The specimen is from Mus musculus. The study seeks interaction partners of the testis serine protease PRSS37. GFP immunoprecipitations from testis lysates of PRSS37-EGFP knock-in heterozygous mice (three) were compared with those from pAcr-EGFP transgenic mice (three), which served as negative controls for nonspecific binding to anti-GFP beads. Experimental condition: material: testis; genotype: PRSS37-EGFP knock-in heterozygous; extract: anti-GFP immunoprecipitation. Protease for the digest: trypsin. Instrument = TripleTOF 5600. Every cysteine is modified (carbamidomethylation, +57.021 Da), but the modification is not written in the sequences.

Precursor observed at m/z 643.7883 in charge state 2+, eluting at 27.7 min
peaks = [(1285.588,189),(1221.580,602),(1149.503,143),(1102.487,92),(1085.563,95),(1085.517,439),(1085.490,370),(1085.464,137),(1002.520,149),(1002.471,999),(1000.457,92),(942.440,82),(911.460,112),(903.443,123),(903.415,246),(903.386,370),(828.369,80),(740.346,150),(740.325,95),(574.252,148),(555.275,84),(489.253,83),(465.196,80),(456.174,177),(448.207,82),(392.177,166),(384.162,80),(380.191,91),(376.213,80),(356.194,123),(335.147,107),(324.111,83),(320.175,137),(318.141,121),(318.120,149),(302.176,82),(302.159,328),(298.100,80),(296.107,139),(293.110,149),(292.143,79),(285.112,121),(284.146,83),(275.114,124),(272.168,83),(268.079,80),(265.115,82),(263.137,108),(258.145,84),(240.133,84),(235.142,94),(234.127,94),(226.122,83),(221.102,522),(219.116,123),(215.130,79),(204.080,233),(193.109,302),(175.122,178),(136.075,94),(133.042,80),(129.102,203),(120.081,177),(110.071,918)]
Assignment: HM[+15.9949]VYEYICR (very high)
PTMs: oxidation on M2; Intensity explained: 38%; Bond coverage: 6 of 8; Protein: Cytoplasmic dynein 2 heavy chain 1 (Dync2h1, Q45VK7); Location: 3552-3560; Taxon: Mus musculus; Measured neutral mass: 1285.562 Da; Order taken from the database: E5-I7
Ions assigned: y1 at 175.122; y2 at 335.147; y5 at 740.346; y6 at 903.415; y7 at 1002.471; y8 at 1149.503; y2-NH3 at 318.120; y8-CH4SO at 1085.517; b2-CH4SO at 221.102; b3-CH4SO at 320.175; b4-H2O++ at 265.115; imm. H at 110.071; imm. C(cam) at 133.042; imm. Y at 136.075